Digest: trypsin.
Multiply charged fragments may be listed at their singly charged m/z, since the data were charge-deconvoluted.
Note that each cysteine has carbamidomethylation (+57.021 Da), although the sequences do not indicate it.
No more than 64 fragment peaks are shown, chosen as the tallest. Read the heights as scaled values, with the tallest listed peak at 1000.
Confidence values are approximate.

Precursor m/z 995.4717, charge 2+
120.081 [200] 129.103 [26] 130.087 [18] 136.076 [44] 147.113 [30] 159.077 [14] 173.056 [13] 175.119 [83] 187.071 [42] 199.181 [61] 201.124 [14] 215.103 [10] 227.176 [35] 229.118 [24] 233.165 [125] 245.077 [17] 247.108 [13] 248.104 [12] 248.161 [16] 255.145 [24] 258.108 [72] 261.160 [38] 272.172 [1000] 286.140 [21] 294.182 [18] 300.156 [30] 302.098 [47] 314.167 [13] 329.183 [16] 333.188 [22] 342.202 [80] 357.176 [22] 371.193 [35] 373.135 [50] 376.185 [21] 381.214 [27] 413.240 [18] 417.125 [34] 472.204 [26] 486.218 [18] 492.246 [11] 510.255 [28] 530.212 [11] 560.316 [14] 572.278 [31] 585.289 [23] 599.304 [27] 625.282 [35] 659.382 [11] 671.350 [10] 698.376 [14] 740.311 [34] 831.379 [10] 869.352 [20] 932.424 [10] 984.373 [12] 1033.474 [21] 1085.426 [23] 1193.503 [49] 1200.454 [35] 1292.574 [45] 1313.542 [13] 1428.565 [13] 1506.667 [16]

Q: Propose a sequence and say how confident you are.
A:
- LLDAADVVCTTCVGAGDPR: 99%

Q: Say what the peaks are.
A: y1+ (175.119), y2+ (272.172), y6+ (572.278), y7+ (671.350), y8+ (831.379), y9+ (932.424), y10+ (1033.474), y11+ (1193.503), y12+ (1292.574), y14+ (1506.667), b2+ (227.176), b3+ (342.202), b4+ (413.240), b6+ (599.304), b7+ (698.376), y2-NH3+ (255.145), a2+ (199.181), int. DA-CO (159.077), int. GD (173.056), int. DA (187.071), int. LD-CO (201.124), int. DV (215.103), int. LD (229.118), int. DAA (258.108), int. ADV (286.140), int. LDA (300.156), int. AADV (357.176), int. LDAA (371.193), int. DAAD (373.135)

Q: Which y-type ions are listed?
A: y1, y2, y6, y7, y8, y9, y10, y11, y12 and y14.

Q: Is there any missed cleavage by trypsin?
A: Count: 0.

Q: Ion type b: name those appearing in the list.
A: b2, b3, b4, b6 and b7.

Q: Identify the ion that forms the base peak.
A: m/z 272.172 is y2+: the last 2 residues (PR), charge 1+.